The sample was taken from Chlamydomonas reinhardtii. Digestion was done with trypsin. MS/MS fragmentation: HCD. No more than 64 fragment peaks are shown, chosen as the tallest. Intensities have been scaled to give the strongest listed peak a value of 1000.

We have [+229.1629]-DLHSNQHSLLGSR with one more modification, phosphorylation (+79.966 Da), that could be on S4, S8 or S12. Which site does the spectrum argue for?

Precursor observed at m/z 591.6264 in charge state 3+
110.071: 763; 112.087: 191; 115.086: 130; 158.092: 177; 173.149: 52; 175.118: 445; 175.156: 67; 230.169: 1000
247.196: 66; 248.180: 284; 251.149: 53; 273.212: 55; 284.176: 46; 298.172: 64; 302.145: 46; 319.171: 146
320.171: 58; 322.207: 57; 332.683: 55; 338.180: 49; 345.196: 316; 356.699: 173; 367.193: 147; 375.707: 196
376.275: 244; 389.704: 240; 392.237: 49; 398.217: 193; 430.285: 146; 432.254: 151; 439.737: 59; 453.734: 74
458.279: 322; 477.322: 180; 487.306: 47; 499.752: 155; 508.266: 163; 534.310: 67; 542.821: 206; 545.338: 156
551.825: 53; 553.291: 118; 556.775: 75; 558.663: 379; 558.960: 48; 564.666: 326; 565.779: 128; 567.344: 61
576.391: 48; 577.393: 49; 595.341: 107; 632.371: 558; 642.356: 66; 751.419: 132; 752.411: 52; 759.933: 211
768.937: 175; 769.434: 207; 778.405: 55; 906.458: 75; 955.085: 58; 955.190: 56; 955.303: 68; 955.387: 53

The evidence from y6 at 632.371 and y7 at 769.434 fits S4 and not S8. When tested against y5 at 545.338, y6 at 632.371 and y7 at 769.434, the placement at S4 holds and the placement at S12 does not. It is on S4, making the peptide [+229.1629]-DLHS[+79.9663]NQHSLLGSR.

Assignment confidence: near certain
Identified fragments: 175.118 -> y1; 319.171 -> y3; 432.254 -> y4; 545.338 -> y5; 632.371 -> y6; 769.434 -> y7; 345.196 -> b1; 458.279 -> b2; 595.341 -> b3; 298.172 -> b3^2; 158.092 -> y1-NH3; 302.145 -> y3-NH3; 751.419 -> y7-H2O; 332.683 -> b4-H3PO4^2; 778.405 -> b5-H3PO4; 389.704 -> b5-H3PO4^2; 906.458 -> b6-H3PO4; 453.734 -> b6-H3PO4^2; 565.779 -> b8-H3PO4^2; 430.285 -> a2; 567.344 -> a3; 558.960 -> prec-H3PO4^3; 251.149 -> internal LH; 320.171 -> internal HSL-H2O; 338.180 -> internal HSL; 110.071 -> H immonium; 112.087 -> R-NH3 immonium; 230.169 -> intact tag